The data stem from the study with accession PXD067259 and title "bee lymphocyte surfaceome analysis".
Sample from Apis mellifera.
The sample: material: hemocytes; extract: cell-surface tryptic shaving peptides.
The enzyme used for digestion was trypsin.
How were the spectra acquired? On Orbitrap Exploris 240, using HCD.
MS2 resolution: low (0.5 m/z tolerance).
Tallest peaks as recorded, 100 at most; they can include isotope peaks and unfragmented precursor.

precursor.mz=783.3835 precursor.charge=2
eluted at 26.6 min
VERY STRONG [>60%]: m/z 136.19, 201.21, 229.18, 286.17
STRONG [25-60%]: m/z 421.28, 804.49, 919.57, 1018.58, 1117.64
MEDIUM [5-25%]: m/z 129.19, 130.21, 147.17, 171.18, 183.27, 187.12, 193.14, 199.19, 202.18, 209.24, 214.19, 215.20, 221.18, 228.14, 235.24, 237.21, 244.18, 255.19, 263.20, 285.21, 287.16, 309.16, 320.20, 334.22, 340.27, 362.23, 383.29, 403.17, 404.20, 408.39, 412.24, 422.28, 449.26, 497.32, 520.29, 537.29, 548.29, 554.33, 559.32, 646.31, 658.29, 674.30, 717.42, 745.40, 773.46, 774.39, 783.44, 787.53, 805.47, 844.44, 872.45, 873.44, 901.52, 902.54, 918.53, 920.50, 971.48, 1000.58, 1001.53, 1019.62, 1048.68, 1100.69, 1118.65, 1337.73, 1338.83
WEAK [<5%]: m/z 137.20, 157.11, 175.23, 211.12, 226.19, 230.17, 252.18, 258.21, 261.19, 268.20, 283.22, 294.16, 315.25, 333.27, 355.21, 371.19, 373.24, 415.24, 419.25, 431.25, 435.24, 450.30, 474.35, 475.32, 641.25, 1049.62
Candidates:
1) DLGYVVDSYGNHVK (confidence 99%)
PTMs: none; Calculated mass: 1564.7522 Da; Error: +0.2 ppm; From protein: Hexamerin 70b (Hex70b, Q6J4Q1); Protein's organism: Apis mellifera; Precursor neutral mass: 1564.752 Da; Peptide ends: one end was not made by the enzyme
Peak labels: 286.17 b3; 201.21 a2; 136.19 imm. Y; 229.18 b2; 1018.58 y9; 919.57 y8; 804.49 y7; 421.28 a4; 1117.64 y10; 449.26 b4; 1019.62 y9 M+1; 383.29 y3; 554.33 y5; 1118.65 y10 M+1; 805.47 y7 M+1; 920.50 y8 M+1; 147.17 y1; 717.42 y6; 902.54 y8-NH3; 1001.53 y9-NH3; 548.29 b5; 559.32 y10^2; 129.19 y1-H2O; 497.32 y4; 520.29 a5; 1000.58 y9-H2O; 1337.73 y12; 1338.83 y12 M+1; 537.29 y5-NH3; 901.52 y8-H2O; 258.21 a3; 211.12 b2-H2O; 450.30 b4 M+1; 268.20 b3-H2O; 431.25 b4-H2O